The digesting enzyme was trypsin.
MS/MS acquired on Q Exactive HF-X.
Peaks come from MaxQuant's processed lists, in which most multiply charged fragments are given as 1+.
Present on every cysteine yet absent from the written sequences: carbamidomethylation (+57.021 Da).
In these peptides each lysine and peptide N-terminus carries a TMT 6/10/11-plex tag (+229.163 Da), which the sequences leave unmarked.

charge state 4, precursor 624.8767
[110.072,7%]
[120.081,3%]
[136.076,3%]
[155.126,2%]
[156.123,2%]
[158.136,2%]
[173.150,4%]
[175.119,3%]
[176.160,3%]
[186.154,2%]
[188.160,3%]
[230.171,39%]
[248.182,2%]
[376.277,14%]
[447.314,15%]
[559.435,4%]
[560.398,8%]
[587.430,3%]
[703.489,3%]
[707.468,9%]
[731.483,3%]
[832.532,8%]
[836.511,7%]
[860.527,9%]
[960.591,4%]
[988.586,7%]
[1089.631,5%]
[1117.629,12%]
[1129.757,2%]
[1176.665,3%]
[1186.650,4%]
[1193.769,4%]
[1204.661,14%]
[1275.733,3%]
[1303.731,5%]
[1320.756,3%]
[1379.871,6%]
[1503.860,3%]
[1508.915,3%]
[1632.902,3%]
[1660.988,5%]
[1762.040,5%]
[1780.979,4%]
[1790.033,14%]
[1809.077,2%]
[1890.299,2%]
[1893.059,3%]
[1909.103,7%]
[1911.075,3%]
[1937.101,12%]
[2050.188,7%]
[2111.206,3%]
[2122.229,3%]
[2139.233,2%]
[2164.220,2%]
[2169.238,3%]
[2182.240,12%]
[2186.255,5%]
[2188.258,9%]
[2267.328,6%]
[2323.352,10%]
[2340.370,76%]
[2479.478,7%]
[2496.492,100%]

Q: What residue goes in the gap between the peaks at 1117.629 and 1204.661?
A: The gap equals 87.032 and corresponds to serine (S), which has a residue mass of 87.032.

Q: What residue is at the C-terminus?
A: K (lysine).

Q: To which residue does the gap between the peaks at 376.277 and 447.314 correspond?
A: The gap comes to 71.037. The residue that fits is alanine (A), residue mass 71.037.

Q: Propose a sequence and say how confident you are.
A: KGSEQESVKEFLAK (prob. 99%)

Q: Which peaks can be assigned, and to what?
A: [(376.277, "y1 +K"), (447.314, "y2 +A"), (560.398, "y3 +L"), (707.468, "y4 +F"), (836.511, "y5 +E"), (1193.769, "y6 +K"), (1379.871, "y8 +SV"), (1508.915, "y9 +E"), (587.430, "b1 +K"), (731.483, "b3 +GS"), (860.527, "b4 +E"), (988.586, "b5 +Q"), (1117.629, "b6 +E"), (1204.661, "b7 +S"), (1303.731, "b8 +V"), (1660.988, "b9 +K"), (1790.033, "b10 +E"), (1937.101, "b11 +F"), (2050.188, "b12 +L"), (1893.059, "y13-NH3"), (1186.650, "b7-H2O"), (559.435, "a1"), (703.489, "a3"), (832.532, "a4"), (960.591, "a5"), (1089.631, "a6"), (1176.665, "a7"), (1275.733, "a8"), (1762.040, "a10"), (1909.103, "a11"), (2496.492, "prec"), (120.081, "immonium F"), (230.171, "intact tag")]

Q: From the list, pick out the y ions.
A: y1, y2, y3, y4, y5, y6, y8 and y9.

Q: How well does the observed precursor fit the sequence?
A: The deviation from the calculated m/z of 624.8765 is +0.3 ppm.

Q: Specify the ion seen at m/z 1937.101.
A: The ion at m/z 1937.101 is b11, corresponding to the first 11 residues (KGSEQESVKEF), charge 1+.

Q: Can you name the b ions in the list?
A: b1, b3, b4, b5, b6, b7, b8, b9, b10, b11 and b12.